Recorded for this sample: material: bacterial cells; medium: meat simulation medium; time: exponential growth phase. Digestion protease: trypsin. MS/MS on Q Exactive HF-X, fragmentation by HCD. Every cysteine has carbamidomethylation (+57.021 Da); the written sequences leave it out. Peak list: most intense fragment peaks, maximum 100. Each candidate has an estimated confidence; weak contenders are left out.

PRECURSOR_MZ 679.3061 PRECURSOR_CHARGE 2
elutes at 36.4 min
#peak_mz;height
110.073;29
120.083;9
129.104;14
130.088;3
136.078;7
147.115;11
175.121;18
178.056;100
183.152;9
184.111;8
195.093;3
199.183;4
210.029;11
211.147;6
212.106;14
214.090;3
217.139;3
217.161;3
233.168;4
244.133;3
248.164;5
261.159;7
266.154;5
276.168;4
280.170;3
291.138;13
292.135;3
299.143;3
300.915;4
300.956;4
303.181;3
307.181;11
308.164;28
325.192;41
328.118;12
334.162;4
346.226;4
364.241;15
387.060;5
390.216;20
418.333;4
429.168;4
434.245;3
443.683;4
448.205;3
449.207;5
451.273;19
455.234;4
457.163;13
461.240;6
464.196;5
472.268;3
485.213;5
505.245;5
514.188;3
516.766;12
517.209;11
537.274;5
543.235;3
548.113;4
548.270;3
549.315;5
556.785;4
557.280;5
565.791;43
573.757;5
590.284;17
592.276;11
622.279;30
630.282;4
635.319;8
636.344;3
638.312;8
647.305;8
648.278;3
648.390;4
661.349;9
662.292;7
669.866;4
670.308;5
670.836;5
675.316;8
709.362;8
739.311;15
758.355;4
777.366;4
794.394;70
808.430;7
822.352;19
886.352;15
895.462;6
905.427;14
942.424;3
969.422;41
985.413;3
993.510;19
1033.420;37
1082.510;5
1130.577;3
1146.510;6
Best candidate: NPIFM(ox)M(ox)SDSGAR
Chance of being right: 99%
Next best: none found
PTMs: oxidation on M5 and oxidation on M6 | Formula: C55H88N16O20S2 | Mass error: +12.8 ppm | Cleavages seen: 10 of 11 | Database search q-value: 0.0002 | Observed mass: 1356.598 Da
Peak identities:
  120.083 Imm-F
  175.121 y1
  184.111 a2
  212.106 b2
  303.181 y3
  307.181 b3-H2O
  308.164 b3-NH3
  325.192 b3
  390.216 y4
  443.683 y8++
  455.234 b4-NH3
  472.268 b4
  485.213 y9-CH4SO++
  505.245 y5
  517.209 y9++
  573.757 y10++
  590.284 y11-CH4SO++
  592.276 y6
  622.279 y11++
  647.305 precursor-CH4SO++
  670.308 precursor-H2O++
  675.316 y7-CH4SO
  739.311 y7
  822.352 y8-CH4SO
  886.352 y8
  969.422 y9-CH4SO
  1033.420 y9
  1082.510 y10-CH4SO
  1146.510 y10
Likely also present: YYHSTFDAINK/2 at m/z 679.83, with y1 147.115, y2 261.159, b3 464.196, y7 808.430, y8 895.462, b8 985.413